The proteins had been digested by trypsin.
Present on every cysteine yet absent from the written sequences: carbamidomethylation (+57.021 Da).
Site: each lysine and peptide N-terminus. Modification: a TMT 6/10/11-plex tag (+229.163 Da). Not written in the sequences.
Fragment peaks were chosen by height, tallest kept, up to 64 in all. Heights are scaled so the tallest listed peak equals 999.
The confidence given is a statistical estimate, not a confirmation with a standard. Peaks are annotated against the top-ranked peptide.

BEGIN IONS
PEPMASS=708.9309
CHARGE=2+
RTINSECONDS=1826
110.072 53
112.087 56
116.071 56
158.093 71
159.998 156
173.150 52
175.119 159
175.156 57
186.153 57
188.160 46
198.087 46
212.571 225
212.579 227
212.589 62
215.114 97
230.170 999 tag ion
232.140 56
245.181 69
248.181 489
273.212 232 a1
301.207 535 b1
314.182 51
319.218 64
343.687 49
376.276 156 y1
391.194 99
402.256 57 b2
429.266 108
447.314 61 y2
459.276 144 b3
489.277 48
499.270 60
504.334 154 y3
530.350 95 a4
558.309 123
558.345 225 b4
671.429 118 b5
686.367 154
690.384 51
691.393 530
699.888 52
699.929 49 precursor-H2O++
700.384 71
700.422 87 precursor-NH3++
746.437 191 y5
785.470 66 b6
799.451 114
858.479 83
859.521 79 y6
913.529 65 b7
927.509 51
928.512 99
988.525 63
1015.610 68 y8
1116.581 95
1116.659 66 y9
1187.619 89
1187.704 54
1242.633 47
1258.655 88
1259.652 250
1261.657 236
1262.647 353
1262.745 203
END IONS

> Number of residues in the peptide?
It contains 10 residues.

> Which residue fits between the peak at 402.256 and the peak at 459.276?
The gap equals 57.020 and corresponds to glycine (G), which has a residue mass of 57.021.

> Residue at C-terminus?
K = lysine.

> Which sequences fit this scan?
ATGVINQGAK
Match confidence: very high, 99%
Probably co-isolated: AQEQLQSAVGR/2 at m/z 708.39, with 175.119 y1 | 232.140 y2 | 429.266 b2 | 489.277 y5 | 558.309 b3 | 686.367 b4 | 799.451 b5 | 858.479 y8 | 927.509 b6